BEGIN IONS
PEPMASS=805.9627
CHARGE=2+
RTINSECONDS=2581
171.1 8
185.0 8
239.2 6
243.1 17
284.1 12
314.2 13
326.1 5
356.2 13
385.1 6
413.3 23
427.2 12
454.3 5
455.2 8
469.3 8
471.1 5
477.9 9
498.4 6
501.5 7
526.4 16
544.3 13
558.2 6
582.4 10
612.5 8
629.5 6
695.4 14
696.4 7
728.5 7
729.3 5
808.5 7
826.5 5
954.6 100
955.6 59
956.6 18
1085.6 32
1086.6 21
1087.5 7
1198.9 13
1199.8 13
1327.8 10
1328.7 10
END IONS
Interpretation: VAIELMPEVQQLLK, probability 0.99
Modifications: none
Chemical formula: C73H127N17O21S
Theoretical neutral mass: 1609.9113 Da
Mass error: -0.3 ppm
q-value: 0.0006
Precursor neutral mass: 1609.911 Da
Order taken from the database: V1-A2, P7-E8, V9-Q10, Q11-K14
Labelled peaks: 501.5 y4 | 728.5 y6 | 954.6 y8 | 477.9 y8++ | 1085.6 y9 | 1198.9 y10 | 1327.8 y11 | 171.1 b2 | 284.1 b3 | 413.3 b4 | 526.4 b5 | 243.1 y2-NH3 | 612.5 y5-NH3 | 498.4 a5 | 955.6 y8 isotope | 1086.6 y9 isotope | 1328.7 y11 isotope

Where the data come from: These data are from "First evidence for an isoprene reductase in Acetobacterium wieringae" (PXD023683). Sample conditions: organism: enrichment culture (Acetobacterium wieringae and Comamonas sp.); material: cells; medium: H2/bicarbonate minimal medium; treatment: isoprene; time: 10 days. Protease for the digest: trypsin. MS instrument: Orbitrap Fusion Lumos | fragmentation: HCD. Fragment tolerance: 0.5 m/z.